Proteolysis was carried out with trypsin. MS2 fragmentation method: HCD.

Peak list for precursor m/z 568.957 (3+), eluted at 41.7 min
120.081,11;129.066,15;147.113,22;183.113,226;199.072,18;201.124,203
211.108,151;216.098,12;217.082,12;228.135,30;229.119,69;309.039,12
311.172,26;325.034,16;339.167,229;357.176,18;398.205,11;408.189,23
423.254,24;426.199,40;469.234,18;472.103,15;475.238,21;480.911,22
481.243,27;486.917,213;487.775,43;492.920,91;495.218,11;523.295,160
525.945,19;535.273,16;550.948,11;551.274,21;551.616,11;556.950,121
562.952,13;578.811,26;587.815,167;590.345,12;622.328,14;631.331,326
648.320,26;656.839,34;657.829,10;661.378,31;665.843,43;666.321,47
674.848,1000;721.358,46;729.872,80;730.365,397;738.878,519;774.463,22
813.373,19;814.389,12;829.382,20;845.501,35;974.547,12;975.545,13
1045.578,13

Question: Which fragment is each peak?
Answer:
ion	m/z
y1	147.113
y4	590.345
y5	661.378
y6	774.463
y7	845.501
y7^2	423.254
y8	974.547
y8^2	487.775
y9	1045.578
y9^2	523.295
y10^2	587.815
y11^2	631.331
y12^2	674.848
y13^2	738.878
y13^3	492.920
y14^3	525.945
b2	229.119
b3	357.176
y10-18^2	578.811
y11-18^2	622.328
y12-18^2	665.843
y13-18^2	729.872
y13-17^2	730.365
b2-18	211.108
b3-18	339.167
b4-18	426.199
a2	201.124
p-18^3	562.952
SE-18 internal	199.072
QS internal	216.098
SE internal	217.082
VQ internal	228.135
y8 13C	975.545

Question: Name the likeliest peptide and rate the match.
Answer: EVQSSEAEALARTWK (confident)